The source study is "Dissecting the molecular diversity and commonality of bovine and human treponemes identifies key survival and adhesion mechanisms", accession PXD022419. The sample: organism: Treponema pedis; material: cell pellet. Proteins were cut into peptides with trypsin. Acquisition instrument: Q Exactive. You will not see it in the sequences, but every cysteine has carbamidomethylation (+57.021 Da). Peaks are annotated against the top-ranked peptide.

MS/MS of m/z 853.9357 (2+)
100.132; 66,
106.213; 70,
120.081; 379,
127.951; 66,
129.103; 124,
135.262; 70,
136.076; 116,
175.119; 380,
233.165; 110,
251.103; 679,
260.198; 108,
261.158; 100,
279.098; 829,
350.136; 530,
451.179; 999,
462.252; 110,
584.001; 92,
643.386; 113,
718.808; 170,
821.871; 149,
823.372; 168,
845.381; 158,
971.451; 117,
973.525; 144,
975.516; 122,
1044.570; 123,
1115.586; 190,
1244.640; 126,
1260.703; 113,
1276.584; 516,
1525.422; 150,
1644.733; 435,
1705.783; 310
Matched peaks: y2 (260.198), y4 (462.252), y9 (973.525), y10 (1044.570), y11 (1115.586), y12 (1244.640), b2 (279.098), b3 (350.136), y1-H2O (129.103), a2 (251.103), imm Y (136.076)
What it could be:
1) DYAIEAAGLQNVSDLK (high)
PTMs: none
Elemental formula: C74H119N19O27
Monoisotopic mass: 1705.8523 Da
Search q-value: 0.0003
Neutral mass: 1705.857 Da
Stretches of unproven order: D1-Y2, G8-V12, S13-D14, L15-K16